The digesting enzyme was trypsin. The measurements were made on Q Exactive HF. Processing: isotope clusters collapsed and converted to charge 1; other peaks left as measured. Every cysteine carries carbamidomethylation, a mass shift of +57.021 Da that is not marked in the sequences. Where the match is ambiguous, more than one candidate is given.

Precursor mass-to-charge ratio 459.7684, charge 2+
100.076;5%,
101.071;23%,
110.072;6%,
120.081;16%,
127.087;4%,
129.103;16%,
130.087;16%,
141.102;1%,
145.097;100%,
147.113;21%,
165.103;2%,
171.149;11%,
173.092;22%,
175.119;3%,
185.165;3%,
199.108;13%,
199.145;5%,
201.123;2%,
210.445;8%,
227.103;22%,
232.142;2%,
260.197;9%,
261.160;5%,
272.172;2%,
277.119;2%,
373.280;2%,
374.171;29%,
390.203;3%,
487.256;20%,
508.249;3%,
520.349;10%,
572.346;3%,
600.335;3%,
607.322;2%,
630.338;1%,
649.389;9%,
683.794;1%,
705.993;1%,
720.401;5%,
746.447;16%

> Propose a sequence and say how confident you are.
  TAPEFLIK | 99%

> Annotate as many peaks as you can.
imm(F) = 120.081; y1-18 = 129.103; y1-17 = 130.087; a2 = 145.097; y1 = 147.113; b2 = 173.092; internal PE-28 = 199.108; internal PE = 227.103; y2 = 260.197; internal FL = 261.160; internal EF = 277.119; y3 = 373.280; internal PEF = 374.171; internal EFL = 390.203; internal PEFL = 487.256; y4 = 520.349; internal PEFLI = 600.335; y5 = 649.389; y6 = 746.447

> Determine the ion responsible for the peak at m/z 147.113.
The signal at m/z 147.113 corresponds to y1, namely the last residue (K), charge 1+.